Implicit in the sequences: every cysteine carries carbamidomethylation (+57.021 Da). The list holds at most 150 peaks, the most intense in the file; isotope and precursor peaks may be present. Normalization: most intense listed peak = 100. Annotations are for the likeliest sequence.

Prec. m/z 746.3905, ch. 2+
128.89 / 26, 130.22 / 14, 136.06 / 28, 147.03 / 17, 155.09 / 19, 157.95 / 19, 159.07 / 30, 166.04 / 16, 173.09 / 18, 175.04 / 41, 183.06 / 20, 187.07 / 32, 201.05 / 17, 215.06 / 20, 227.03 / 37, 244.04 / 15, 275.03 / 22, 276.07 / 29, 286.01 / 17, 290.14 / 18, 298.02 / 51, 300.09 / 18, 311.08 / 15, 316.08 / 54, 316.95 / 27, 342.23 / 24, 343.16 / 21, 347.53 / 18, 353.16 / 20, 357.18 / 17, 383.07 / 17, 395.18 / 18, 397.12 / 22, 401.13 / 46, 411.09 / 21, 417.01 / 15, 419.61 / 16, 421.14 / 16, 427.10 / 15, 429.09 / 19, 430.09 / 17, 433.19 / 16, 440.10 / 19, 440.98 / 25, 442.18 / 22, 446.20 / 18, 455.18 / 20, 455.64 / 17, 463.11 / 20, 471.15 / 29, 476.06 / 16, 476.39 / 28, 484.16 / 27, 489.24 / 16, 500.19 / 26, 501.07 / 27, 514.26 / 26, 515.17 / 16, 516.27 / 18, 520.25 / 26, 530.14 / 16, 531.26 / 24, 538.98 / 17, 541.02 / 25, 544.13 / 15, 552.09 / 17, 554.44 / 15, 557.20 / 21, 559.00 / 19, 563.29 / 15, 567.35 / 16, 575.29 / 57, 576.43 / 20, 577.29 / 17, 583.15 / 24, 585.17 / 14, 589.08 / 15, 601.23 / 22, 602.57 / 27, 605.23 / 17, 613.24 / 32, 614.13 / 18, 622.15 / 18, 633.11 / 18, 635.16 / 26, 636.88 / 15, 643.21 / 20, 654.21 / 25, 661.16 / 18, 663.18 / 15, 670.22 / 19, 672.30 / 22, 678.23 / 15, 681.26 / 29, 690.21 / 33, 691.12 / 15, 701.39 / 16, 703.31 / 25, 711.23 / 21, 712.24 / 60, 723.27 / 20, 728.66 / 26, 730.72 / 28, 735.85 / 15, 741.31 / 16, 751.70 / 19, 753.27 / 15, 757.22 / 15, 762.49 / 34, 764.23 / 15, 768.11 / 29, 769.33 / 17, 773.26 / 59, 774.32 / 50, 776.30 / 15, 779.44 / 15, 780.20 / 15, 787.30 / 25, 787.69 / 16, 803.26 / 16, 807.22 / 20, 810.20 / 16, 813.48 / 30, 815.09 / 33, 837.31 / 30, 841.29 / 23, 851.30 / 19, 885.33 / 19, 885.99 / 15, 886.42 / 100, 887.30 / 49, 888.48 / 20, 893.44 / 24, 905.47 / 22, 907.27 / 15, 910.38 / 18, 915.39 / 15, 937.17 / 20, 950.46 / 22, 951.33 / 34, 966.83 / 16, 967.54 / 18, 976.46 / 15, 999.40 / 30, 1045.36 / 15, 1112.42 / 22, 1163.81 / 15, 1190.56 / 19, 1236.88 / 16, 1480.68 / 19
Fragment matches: 175.04: y1 +R | 276.07: y2 +T | 575.29: y5 +VSL | 690.21: y6 +D | 837.31: y7 +M[+15.9949] | 950.46: y8 +L | 201.05: b2 +EA | 316.08: b3 +D | 429.09: b4 +L | 672.30: y6-H2O | 183.06: b2-H2O | 298.02: b3-H2O | 411.09: b4-H2O | 173.09: a2 | 401.13: a4 | 514.26: a5 | 576.43: y5 M+1 | 691.12: y6 M+1
Peptide: EADLILM[+15.9949]DVSLTR - 90%
Chemical formula: C63H110N16O23S; Backbone bonds with an ion: 9 of 12; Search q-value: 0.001; Source protein: Response regulator receiver protein (Tery_1902, Q114B7); Protein positions: 46-58; Taxon: Trichodesmium erythraeum; Residues whose order the peaks leave open: E1-A2, V9-L11

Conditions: The sample derives from Trichodesmium erythraeum IMS101. The sample: strain: IMS101. enzyme=trypsin. Which instrument? Orbitrap Fusion. Fragment m/z values are accurate only to about 0.5.